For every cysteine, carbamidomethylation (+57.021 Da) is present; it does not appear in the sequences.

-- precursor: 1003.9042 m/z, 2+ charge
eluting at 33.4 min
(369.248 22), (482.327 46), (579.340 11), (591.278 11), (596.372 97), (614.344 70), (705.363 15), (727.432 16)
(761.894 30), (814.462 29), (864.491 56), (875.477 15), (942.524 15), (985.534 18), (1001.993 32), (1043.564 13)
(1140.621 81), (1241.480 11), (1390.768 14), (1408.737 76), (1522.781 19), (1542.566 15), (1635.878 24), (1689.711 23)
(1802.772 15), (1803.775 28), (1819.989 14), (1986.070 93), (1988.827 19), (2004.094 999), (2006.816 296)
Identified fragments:
| m/z | ion |
|---|---|
| 2006.816 | p |
| 1542.566 | y15 |
| 591.278 | y6 |
| 1241.480 | y12 |
Likeliest peptide: GFLFGDEDEGDSFSQGGDK (60%)
Precursor neutral mass: 2005.794 Da

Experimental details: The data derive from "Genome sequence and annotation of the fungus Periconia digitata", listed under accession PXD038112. This sample is of Periconia digitata origin. Experimental condition: strain: Y3 (CNCM I-4278); material: mycelium. Digestion: trypsin. The instrument used was timsTOF Pro.